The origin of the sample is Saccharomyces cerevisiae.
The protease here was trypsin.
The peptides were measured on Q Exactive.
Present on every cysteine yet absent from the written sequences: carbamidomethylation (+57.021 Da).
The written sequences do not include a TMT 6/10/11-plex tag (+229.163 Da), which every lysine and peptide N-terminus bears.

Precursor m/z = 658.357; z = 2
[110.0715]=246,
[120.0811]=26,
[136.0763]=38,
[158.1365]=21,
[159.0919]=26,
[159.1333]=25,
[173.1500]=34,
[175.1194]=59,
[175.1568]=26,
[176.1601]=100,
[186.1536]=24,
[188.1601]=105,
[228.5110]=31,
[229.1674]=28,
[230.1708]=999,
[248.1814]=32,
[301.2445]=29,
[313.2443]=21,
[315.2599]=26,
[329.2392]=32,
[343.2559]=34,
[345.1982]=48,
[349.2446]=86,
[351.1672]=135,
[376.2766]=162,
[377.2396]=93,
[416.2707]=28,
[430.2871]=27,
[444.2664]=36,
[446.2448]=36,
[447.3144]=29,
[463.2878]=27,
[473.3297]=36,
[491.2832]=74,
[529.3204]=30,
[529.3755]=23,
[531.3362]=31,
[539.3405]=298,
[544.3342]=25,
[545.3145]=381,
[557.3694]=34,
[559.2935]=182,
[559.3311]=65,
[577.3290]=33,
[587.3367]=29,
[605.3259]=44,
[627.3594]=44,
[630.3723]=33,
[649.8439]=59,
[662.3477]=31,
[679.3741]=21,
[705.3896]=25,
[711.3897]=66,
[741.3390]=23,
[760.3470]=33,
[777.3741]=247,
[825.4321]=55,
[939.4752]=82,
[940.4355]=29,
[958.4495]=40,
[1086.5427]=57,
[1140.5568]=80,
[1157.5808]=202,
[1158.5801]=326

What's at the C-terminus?
Lysine [K].

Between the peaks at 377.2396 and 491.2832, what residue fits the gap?
The spacing of 114.0436 matches asparagine (N), whose residue mass is 114.0429.

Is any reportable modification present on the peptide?
No, none to report.

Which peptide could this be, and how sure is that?
FNNGDYK
Match probability: 99%
Competing matches: none found

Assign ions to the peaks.
120.0811 = immonium F; 136.0763 = immonium Y; 230.1708 = whole tag; 349.2446 = a1; 376.2766 = y1; 377.2396 = b1; 463.2878 = a2; 491.2832 = b2; 539.3405 = y2; 577.3290 = a3; 605.3259 = b3; 649.8439 = precursor-NH3^2; 662.3477 = b4; 711.3897 = y4; 760.3470 = b5-NH3; 777.3741 = b5; 825.4321 = y5; 939.4752 = y6; 940.4355 = b6